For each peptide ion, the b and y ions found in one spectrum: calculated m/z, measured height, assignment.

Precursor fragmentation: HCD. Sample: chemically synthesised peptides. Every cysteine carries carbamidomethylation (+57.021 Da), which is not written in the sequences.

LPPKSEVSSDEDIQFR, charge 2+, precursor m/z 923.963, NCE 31
175.1190 4 <y1>
211.1441 19 <b2>
308.1969 1 <b3>
322.1874 2 <y2>
436.2918 2 <b4>
450.2459 3 <y3>
523.3239 2 <b5>
563.3300 17 <y4>
652.3665 3 <b6>
678.3569 3 <y5>
751.4349 5 <b7>
770.3679 3 <y13²⁺>
807.3995 9 <y6>
818.8943 22 <y14²⁺>
838.4669 1 <b8>
867.4207 100 <y15²⁺>
922.4265 3 <y7>
1009.4585 5 <y8>
1096.4906 17 <y9>
1195.5590 11 <y10>
1284.5955 2 <b12>
1324.6016 7 <y11>
1411.6335 17 <y12>
1539.7285 4 <y13>
1636.7812 19 <y14>

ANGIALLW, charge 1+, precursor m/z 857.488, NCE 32
205.0972 40 <y1>
243.1088 100 <b3>
318.1812 56 <y2>
356.1928 91 <b4>
427.2299 67 <b5>
540.3140 67 <b6>

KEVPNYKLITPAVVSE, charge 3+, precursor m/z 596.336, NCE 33
148.0604 50 <y1>
235.0925 100 <y2>
258.1448 6 <b2>
334.1609 8 <y3>
357.2133 39 <b3>
454.2660 2 <b4>
486.7793 2 <b8²⁺>
568.3090 3 <b5>
593.8452 10 <b10²⁺>
642.3715 2 <b11²⁺>
677.8901 42 <b12²⁺>
727.4243 28 <b13²⁺>
731.3723 7 <b6>
776.9585 3 <b14²⁺>
859.4672 3 <b7>
972.5513 4 <b8>
1085.6354 5 <b9>
1186.6830 7 <b10>
1354.7729 1 <b12>
1453.8413 1 <b13>

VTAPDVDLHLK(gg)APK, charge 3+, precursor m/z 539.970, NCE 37
147.1128 24 <y1>
201.1234 46 <b2>
244.1656 100 <y2>
315.2027 46 <y3>
404.2454 24 <y6²⁺>
460.7874 13 <y7²⁺>
518.3009 10 <y8²⁺>
557.3406 47 <y4>
567.8351 26 <y9²⁺>
583.3086 7 <b6>
625.3486 37 <y10²⁺>
670.4246 57 <y5>
673.8750 98 <y11²⁺>
709.3936 16 <y12²⁺>
807.4835 61 <y6>
920.5676 24 <y7>
1035.5946 49 <y8>
1134.6630 10 <y9>
1249.6899 21 <y10>
1346.7427 10 <y11>

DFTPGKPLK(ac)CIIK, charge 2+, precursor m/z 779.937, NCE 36
147.1128 16 <y1>
260.1969 10 <y2>
263.1026 48 <b2>
364.1503 10 <b3>
373.2809 2 <y3>
457.2806 8 <y7²⁺>
521.3281 6 <y8²⁺>
533.3116 15 <y4>
549.8388 1 <y9²⁺>
598.3652 22 <y10²⁺>
648.8890 4 <y11²⁺>
703.4171 15 <y5>
816.5012 6 <y6>
913.5540 100 <y7>
1041.6489 6 <y8>
1098.6704 15 <y9>
1195.7231 38 <y10>
1296.7708 2 <y11>